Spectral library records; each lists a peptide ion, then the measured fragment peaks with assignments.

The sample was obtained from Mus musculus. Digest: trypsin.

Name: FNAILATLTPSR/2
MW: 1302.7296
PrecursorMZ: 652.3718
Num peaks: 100
101.0712 4
102.0554 9
103.0543 3
110.0716 25
113.0711 7
116.0709 3
120.0809 100 imm F
129.1024 31
130.0860 5
131.0813 9
136.0756 17
141.0655 3
143.1178 3
147.1129 7
155.0807 3
157.1328 3
158.0917 4 y1-NH3
159.0755 10
159.0906 3
159.1122 4
165.1010 3
169.1336 8
171.1119 3 int. TP-CO
171.1481 6
173.1285 20
175.1191 21 y1
183.1485 5
185.1651 6
186.1232 3
187.1439 8 int. TL-CO
191.1178 9
197.1287 7 int. TL-H2O
199.1068 3 int. TP
199.1432 5
199.1794 5 int. IL-CO
201.1237 14
211.1431 3
211.1790 4
213.0859 4
213.1593 4
215.1390 6 int. TL
217.0803 4
217.0993 3
219.1141 7
221.1278 3
227.1753 3 int. IL
229.1170 4
234.1230 3 a2
239.1761 7
243.1342 3
245.0920 4 b2-NH3
251.1495 3
254.1478 4
262.1183 33 b2
288.1326 11
299.1707 4 int. NAI
306.1444 5
310.2115 4
322.1854 3
331.6655 4
333.1551 38 b3
338.2418 5
342.1762 4 y3-NH3
359.2018 6 y3
360.1915 3
385.1702 4
399.1851 4
401.2212 8
418.2428 5 a4
436.2288 4
446.2378 6 b4
460.2552 9 y4
573.3377 8 y5
635.3727 4
643.2800 3
662.3247 48
674.3813 17 y6
687.3556 8
745.4204 30 y7
751.4322 4
777.3512 5
810.9138 4
820.3763 3
840.4826 4 y8-H2O
850.4049 11
858.5031 49 y8
864.5076 4
876.4159 5
949.4764 5
953.3949 3
971.5896 12 y9
1013.4723 3
1014.4754 4
1014.9646 3
1015.4666 4
1042.6296 10 y10
1043.6055 3
1046.4640 4
1048.5490 4
1139.6613 3
How sure: very strong

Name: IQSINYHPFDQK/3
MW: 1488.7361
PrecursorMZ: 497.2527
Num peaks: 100
101.0710 26 imm Q
102.0553 16
110.0715 62 imm H
120.0808 100 imm F
129.0660 11
129.1022 74 y1-H2O
130.0861 35 y1-NH3
131.1178 42
136.0754 51 imm Y
141.0659 6
143.1179 13
147.1126 41 y1
157.0755 11
157.1324 10
158.0928 5
169.1329 11
171.0758 6
171.1127 8
173.1284 57
175.1190 40
186.0868 12
187.1072 6
188.1023 6
189.0475 14
191.1174 39
193.0963 7
196.1439 25
197.1283 11
200.1036 10
201.1219 21
208.0959 10
213.0333 7
215.1388 6
216.0977 7
219.0582 7
219.1125 17
221.1276 6
224.1379 6 b2-H2O
225.1228 18 b2-NH3
228.1338 9
239.1501 10
240.1339 14
242.1493 23 b2
243.1330 5
244.0909 5
248.0849 29
250.0804 9
250.1176 6
257.1606 33 y2-H2O
258.1436 55 y2-NH3
260.1964 11
274.1863 10
275.1691 29 y2
288.2021 6
303.2158 5
311.1710 7 b3-H2O
315.1657 14 int. SIN
360.1536 15 int. PFD
386.1953 6 y6++
386.7083 16
387.2096 36
390.1994 12 y3
402.2836 11
415.1748 9 int. NYH
424.6995 6
426.2005 6
478.2310 7 int. SINY
488.2685 6
502.3157 7
524.7454 11 y8++
536.2992 6
536.7938 6
537.2727 7 y4
559.3454 8
560.3479 8
573.3530 7
574.3559 8
587.2968 18
588.3505 34
592.3142 11
615.2918 14
624.8037 15 y10++
634.3185 76 y5
673.4236 7
679.8300 7 y11-H2O++
680.3185 17 y11-NH3++
707.4134 15
726.3208 6
753.3666 10 y6-H2O
770.3582 12
771.3744 16 y6
774.3214 11
793.3783 6
864.4270 6
865.4176 9
934.4352 10 y7
974.4418 12
1048.4875 14 y8
1072.5712 6
1085.4695 8
How sure: very strong